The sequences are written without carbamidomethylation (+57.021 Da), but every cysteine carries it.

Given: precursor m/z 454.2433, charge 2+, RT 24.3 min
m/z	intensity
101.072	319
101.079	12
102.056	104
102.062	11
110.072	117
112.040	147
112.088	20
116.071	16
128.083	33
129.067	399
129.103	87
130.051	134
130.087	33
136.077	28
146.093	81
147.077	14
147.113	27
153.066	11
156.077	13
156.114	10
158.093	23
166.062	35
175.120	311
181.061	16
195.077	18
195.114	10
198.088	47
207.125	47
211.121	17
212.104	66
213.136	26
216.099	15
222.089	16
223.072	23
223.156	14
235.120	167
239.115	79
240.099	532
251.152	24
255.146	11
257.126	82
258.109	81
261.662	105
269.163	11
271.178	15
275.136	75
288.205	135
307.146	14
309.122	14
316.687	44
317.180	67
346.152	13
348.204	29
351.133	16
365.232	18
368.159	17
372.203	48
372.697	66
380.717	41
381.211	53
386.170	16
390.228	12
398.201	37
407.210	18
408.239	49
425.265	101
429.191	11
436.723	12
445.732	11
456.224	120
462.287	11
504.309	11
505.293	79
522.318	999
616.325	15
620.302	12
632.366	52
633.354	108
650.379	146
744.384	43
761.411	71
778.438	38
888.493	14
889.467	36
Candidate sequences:
  [Acetyl]-SQQPHLR: 99%
Molecular formula: C38H62N14O12
Theoretical neutral mass: 906.4672 Da
Error: +5.4 ppm
Bond coverage: 6 of 6
Protein's organism: Candida albicans
Peak identities: imm(Q) (101.072); a1 (102.056); imm(H) (110.072); imm(R-NH3) (112.088); b1 (130.051); y1-NH3 (158.093); y1 (175.120); internal PH-CO (207.125); internal HL-CO (223.156); internal PH (235.120); b2-H2O (240.099); internal HL (251.152); internal QQ (257.126); b2 (258.109); y4²⁺ (261.662); y2-NH3 (271.178); y2 (288.205); y5-NH3²⁺ (317.180); internal PHL (348.204); b3-H2O (368.159); y6-NH3²⁺ (381.211); b3 (386.170); y3-NH3 (408.239); y3 (425.265); prec-NH3²⁺ (445.732); y4-H2O (504.309); y4-NH3 (505.293); y4 (522.318); y5-NH3 (633.354); y5 (650.379); y6-NH3 (761.411); y6 (778.438)

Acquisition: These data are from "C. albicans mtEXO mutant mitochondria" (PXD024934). Taxonomy: Candida albicans. The study examines how loss of the main mitochondrial RNA-degrading complex (mtEXO) changes the mitochondrial proteome of Candida albicans. Proteins from mitochondria isolated from mutant and control strains were compared by LC-MS/MS. The sample: material: isolated mitochondria; extract: FASP trypsin digest. The digesting enzyme was trypsin. Spectra were recorded on LTQ Orbitrap Elite using HCD fragmentation.